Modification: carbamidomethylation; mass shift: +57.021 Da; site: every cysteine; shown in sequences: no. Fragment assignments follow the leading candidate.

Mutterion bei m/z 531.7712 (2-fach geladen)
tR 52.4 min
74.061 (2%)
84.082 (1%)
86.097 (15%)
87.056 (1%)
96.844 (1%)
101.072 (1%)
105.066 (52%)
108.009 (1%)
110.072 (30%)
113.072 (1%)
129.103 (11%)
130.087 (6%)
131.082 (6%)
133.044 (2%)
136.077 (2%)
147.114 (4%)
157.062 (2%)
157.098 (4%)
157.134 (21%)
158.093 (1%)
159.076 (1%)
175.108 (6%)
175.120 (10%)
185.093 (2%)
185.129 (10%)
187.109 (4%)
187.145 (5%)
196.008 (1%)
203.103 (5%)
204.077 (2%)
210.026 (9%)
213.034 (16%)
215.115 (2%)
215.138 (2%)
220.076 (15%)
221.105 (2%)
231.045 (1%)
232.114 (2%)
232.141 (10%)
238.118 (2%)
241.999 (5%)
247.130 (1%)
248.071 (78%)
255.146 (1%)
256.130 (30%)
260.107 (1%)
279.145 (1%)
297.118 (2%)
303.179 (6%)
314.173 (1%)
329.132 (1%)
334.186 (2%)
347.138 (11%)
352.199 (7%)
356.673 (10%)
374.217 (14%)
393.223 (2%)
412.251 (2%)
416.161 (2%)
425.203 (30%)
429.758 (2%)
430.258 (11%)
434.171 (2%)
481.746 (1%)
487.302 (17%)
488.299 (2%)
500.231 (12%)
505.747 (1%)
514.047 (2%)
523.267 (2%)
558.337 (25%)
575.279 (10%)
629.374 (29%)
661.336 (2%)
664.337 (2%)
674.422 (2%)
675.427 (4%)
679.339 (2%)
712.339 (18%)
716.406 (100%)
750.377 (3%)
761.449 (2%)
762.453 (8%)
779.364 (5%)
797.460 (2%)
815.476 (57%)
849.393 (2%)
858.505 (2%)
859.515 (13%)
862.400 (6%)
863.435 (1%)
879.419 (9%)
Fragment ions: y8+ (716.406); b2+ (248.071); y9+ (815.476); y7+ (629.374); y6+ (558.337); y5+ (487.302); a2+ (220.076); immonium L/I (86.097); y4+ (374.217); b3+ (347.138); y2+ (232.141); y1+ (175.120); y3+ (303.179); internal SA-CO (131.082); internal VS (187.109); internal CV-CO (232.114); b4+ (434.171); y9-H2O+ (797.460); b4-H2O+ (416.161); y2-NH3+ (215.115); immonium C(cam) (133.044); b3-H2O+ (329.132); internal SA (159.076); internal CV (260.107); y1-NH3+ (158.093)
Best hit: SCVSAALAAGR
Reliability: 0.99
Modifications: only the fixed ones
Calculated monoisotopic mass: 1061.5288 Da
Explained intensity: 49%
Bonds covered: 9 of 10
Looks chimeric with: AIEAANEAFK/2 at m/z 532.27, with y1+ (147.114); b2+ (185.129); b3+ (314.173); y6+ (679.339); y7+ (750.377); y8+ (879.419)

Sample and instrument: Proteolysis: trypsin. Tandem mass spectra were obtained on Q Exactive.